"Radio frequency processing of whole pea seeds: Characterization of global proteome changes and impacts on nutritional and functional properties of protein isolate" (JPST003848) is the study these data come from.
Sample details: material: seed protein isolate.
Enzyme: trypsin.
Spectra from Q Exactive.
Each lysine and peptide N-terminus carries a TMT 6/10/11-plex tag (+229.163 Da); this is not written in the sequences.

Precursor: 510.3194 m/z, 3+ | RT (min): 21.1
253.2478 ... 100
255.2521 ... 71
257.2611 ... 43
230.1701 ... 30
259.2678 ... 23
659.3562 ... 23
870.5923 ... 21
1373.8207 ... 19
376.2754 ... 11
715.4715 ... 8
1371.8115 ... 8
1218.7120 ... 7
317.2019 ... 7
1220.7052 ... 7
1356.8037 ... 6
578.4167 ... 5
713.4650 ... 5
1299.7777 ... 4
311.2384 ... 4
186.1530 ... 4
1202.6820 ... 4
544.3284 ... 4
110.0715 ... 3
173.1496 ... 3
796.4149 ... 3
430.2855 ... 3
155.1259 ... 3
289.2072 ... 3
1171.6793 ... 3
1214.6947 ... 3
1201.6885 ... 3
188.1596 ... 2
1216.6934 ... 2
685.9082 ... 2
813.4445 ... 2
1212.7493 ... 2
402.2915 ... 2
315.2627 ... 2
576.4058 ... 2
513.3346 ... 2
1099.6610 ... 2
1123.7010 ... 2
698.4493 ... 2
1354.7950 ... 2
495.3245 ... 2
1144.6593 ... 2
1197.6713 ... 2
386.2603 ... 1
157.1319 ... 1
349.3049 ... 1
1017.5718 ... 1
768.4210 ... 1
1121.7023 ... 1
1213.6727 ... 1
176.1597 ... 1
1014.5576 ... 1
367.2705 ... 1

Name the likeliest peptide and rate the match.
SINDHKK (confident)

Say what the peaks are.
110.0715  imm(H)
230.1701  cleaved tag
289.2072  a1
317.2019  b1
367.2705  y2++
376.2754  y1
402.2915  a2
430.2855  b2
544.3284  b3
659.3562  b4
768.4210  a5
796.4149  b5
870.5923  y3
1099.6610  y5
1212.7493  y6

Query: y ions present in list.
y1, y2, y3, y5 and y6.